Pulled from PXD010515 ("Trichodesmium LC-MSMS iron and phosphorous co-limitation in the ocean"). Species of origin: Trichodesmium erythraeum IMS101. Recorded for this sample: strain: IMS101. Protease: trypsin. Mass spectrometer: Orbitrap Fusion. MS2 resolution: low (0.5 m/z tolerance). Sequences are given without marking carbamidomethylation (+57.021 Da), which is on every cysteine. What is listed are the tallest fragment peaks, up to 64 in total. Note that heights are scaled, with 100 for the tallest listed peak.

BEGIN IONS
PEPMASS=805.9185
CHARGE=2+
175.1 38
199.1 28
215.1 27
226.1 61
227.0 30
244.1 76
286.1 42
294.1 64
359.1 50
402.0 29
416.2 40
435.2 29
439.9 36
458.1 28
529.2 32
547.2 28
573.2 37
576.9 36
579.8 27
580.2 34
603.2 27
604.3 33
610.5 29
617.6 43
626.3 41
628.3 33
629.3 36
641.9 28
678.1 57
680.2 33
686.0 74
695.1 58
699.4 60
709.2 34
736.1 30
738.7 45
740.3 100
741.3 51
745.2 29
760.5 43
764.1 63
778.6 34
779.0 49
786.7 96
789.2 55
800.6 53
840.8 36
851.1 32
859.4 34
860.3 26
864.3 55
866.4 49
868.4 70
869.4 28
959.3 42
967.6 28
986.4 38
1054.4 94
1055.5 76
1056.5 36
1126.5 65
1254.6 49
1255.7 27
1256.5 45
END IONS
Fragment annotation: 175.1 y(1), 416.2 y(3), 626.3 y(5), 740.3 y(6), 868.4 y(7), 435.2 y(7)^2, 1054.4 y(8), 1254.6 y(10), 244.1 b(2), 226.1 b(2)-H2O, 458.1 a(4), 529.2 y(4) or a(5), 741.3 y(6) iso1, 869.4 y(7) iso1, 1055.5 y(8) iso1, 1255.7 y(10) iso1
Possible sequences:
#1 ENIEAWQNPILQR, almost certain, 99%
PTMs: none; Calculated monoisotopic mass: 1609.8213 Da; Precursor error: +0.7 ppm; Backbone bonds with an ion: 8 of 12; From protein: Bile acid beta-glucosidase (Tery_3568, Q10YM2); Protein positions: 375-387; Protein's organism: Trichodesmium erythraeum; Measured neutral mass: 1609.822 Da; Residues the ladder does not order: E1-N2, E4-A5, P9-I10, L11-Q12